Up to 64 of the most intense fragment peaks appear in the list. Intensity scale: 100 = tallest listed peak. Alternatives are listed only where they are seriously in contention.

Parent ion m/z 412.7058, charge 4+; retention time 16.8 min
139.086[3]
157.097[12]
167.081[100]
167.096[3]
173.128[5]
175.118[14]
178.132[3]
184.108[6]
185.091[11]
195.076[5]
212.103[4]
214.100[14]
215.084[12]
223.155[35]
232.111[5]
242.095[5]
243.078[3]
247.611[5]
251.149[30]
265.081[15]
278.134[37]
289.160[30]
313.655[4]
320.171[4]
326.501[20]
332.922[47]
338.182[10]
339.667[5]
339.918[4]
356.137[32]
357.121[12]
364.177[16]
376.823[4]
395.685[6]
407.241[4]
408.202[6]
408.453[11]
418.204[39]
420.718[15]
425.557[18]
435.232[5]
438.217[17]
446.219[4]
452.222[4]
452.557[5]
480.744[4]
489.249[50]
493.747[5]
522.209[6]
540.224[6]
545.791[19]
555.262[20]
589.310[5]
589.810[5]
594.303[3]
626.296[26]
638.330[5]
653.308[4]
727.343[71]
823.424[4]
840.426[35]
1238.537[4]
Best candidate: QMNPSLHITAHENR 99%
Precursor mass error: -0.4 ppm | Matched intensity: 80% | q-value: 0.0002 | Neutral mass: 1646.794 Da | Order taken from the database: Q1-N3
Matched peaks: 157.097 internal-PS-CO, 167.081 internal-PS-H2O, 175.118 y1, 184.108 internal-NP-CO, 185.091 internal-PS, 212.103 internal-NP, 223.155 internal-LH-CO, 232.111 a2, 242.095 b2-H2O, 243.078 b2-NH3, 251.149 internal-LH, 278.134 y4^2, 289.160 y2, 313.655 y5^2, 320.171 internal-SLH-H2O, 326.501 y8^3, 338.182 internal-SLH, 356.137 b3-H2O, 357.121 b3-NH3, 364.177 y6^2, 395.685 b7-H2O^2, 408.202 precursor-H2O^4, 408.453 precursor-NH3^4, 418.204 y3, 420.718 y7^2, 425.557 y11^3, 435.232 internal-PSLH, 452.222 b8-H2O^2, 489.249 y8^2, 540.224 b5-H2O, 545.791 y9^2, 555.262 y4, 589.310 y10^2, 589.810 y10^2 isotope, 626.296 y5, 653.308 b6-H2O, 727.343 y6, 840.426 y7

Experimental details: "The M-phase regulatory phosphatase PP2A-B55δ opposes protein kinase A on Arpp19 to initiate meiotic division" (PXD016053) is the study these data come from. In terms of species, the sample is from Xenopus laevis. Proteins trypsin-digested overnight, desalted on ZipTip C18; nanoLC (50 cm PepMap C18, 98 min gradient) on Q Exactive Plus, full scan 70,000 resolution, HCD Top20 data-dependent MS/MS. The digesting enzyme was trypsin. Spectra from Q Exactive Plus.